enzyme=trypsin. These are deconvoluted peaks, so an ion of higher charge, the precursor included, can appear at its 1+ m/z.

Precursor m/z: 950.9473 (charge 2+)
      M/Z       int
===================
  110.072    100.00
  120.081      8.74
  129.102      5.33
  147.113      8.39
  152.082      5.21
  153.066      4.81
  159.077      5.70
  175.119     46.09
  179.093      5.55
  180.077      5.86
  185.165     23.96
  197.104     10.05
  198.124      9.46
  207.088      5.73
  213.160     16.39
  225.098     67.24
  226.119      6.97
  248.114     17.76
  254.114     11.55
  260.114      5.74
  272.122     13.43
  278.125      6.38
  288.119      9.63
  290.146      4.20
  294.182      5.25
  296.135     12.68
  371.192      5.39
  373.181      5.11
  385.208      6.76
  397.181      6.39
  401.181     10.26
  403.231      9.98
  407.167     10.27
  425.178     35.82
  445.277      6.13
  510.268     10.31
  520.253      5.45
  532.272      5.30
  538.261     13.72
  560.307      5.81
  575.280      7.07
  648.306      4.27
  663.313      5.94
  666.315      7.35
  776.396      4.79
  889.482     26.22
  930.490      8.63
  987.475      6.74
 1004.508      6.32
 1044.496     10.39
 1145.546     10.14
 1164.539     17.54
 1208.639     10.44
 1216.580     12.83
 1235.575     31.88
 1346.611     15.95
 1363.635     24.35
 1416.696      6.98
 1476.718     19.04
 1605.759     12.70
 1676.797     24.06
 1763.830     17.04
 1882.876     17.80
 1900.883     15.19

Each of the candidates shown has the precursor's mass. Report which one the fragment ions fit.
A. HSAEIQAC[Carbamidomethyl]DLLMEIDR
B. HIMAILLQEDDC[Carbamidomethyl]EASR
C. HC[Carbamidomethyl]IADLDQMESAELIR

Answer: A
Matched b and y ions stand at 20 for A, 2 for B and 2 for C.

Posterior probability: 0.99
Annotation: 175.12 [y1 +R], 290.15 [y2 +D], 403.23 [y3 +I], 532.27 [y4 +E], 663.31 [y5 +M], 776.40 [y6 +L], 889.48 [y7 +L], 1004.51 [y8 +D], 1164.54 [y9 +C[Carbamidomethyl]], 1235.58 [y10 +A], 1363.64 [y11 +Q], 1476.72 [y12 +I], 1605.76 [y13 +E], 1676.80 [y14 +A], 1763.83 [y15 +S], 225.10 [b2 +HS], 296.14 [b3 +A], 425.18 [b4 +E], 538.26 [b5 +I], 666.32 [b6 +Q], 987.48 [y8-NH3], 1346.61 [y11-NH3], 207.09 [b2-H2O], 278.13 [b3-H2O], 407.17 [b4-H2O], 520.25 [b5-H2O], 648.31 [b6-H2O], 197.10 [a2], 397.18 [a4], 510.27 [a5], 1900.88 [precursor], 159.08 [internal SA], 288.12 [internal SAE], 371.19 [internal EIQ], 110.07 [imm. H]